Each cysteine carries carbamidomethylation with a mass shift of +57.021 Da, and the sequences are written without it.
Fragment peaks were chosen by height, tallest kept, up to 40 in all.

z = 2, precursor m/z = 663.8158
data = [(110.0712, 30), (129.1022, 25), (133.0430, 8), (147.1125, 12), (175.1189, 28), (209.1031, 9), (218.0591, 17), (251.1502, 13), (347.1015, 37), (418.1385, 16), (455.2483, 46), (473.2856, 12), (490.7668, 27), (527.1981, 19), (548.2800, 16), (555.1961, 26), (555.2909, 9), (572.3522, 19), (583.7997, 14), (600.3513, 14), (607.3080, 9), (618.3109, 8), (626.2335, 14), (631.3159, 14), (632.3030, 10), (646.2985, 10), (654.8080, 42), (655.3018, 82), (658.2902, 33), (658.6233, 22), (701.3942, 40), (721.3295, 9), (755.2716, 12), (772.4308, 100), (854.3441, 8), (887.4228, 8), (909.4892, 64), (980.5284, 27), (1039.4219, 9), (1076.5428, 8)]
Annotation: y1 = 175.1189, y4 = 473.2856, y5 = 572.3522, y6 = 701.3942, y7 = 772.4308, y8 = 909.4892, y8(2+) = 455.2483, y9 = 980.5284, y9(2+) = 490.7668, y10(2+) = 555.2909, y11(2+) = 583.7997, b2 = 218.0591, b3 = 347.1015, b4 = 418.1385, b5 = 555.1961, b6 = 626.2335, b7 = 755.2716, b8 = 854.3441, b10 = 1039.4219, a1 = 133.0430, parent-H2O(2+) = 654.8080, parent-NH3(2+) = 655.3018, AH internal = 209.1031, H immonium = 110.0712
Suggested sequence: CGEAHAEVNAIR
Chance of being right: 99%
Not ruled out: none
Calculated monoisotopic mass: 1325.6146 Da | Explained intensity: 75% | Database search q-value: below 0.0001 | Neutral mass: 1325.617 Da

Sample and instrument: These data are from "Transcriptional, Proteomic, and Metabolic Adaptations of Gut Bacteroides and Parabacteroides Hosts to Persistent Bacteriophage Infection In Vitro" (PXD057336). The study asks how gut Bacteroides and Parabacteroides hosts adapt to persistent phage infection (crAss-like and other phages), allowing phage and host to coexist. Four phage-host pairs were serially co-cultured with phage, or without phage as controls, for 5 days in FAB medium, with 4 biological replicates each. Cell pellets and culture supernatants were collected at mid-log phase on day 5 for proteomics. The protease used was trypsin. MS2 spectra: HCD, acquired on Orbitrap Exploris 480.